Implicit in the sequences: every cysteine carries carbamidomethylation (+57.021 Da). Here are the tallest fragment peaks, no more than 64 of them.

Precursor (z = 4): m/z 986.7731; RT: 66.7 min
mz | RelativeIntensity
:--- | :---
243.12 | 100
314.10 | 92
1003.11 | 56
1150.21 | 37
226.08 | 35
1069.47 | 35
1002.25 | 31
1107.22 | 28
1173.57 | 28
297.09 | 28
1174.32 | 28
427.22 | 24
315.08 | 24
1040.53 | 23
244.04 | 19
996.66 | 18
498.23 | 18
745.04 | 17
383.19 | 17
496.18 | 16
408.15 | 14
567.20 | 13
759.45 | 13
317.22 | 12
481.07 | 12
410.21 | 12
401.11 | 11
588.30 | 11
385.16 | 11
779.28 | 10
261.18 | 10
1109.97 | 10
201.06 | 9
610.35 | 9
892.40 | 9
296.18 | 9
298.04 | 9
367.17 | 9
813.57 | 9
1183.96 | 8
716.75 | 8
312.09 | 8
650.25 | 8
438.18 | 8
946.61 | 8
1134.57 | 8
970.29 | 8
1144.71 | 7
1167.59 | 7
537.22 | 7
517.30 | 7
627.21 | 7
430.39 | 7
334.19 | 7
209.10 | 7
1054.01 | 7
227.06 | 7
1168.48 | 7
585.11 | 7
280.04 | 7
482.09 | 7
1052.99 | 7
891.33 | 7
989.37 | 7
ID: NQALAELSLPAGVTHTLNEFVLHPSMADSALQASIGLK - 90%
Mods: none
Theoretical neutral mass: 3943.0513 Da
Error: +3.0 ppm
Explained intensity: 43%
Cleavages seen: 13 of 37
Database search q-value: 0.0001
Order not shown by the fragments: N1-Q2, L7-L9, P10-F20, V21-H23, P24-M26, A27-Q32, G36-K38
Peak annotations: 226.08 [b2-NH3]; 243.12 [b2]; 296.18 [b3-H2O]; 297.09 [b3-NH3]; 314.10 [b3]; 317.22 [y3]; 410.21 [b4-NH3]; 427.22 [b4]; 430.39 [y4]; 498.23 [b5]; 517.30 [y5]; 588.30 [y6]; 610.35 [b6-NH3]; 627.21 [b6]; 745.04 [y15^2]; 1002.25 [y29^3]; 1054.01 [b20^2]; 1173.57 [y12]

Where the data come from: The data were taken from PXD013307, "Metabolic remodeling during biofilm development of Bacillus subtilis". Species: Bacillus subtilis subsp. subtilis NCIB 3610 = ATCC 6051 = DSM 10. Sample details: strain: NCIB 3610; material: pellicle biofilm cells; time: 32 h. Enzyme: trypsin. Frag. method: HCD. Expect fragment mass errors of up to 0.5 m/z.